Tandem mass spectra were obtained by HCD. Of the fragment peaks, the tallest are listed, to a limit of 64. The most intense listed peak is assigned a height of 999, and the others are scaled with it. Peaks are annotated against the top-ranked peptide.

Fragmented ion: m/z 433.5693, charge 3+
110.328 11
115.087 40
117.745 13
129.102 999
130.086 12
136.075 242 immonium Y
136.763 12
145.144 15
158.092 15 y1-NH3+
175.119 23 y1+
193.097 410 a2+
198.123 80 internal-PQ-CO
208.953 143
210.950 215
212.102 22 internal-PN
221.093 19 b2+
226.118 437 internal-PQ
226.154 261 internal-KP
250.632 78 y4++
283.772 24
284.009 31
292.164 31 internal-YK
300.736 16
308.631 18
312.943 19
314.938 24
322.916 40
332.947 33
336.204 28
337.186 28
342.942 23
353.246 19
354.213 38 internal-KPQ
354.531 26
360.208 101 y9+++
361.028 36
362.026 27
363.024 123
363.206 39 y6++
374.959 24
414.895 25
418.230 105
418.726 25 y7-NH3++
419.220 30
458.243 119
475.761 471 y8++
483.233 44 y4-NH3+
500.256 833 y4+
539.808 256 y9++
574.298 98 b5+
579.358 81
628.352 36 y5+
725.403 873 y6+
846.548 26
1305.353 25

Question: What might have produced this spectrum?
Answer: GYKPQPKPNNR, 99%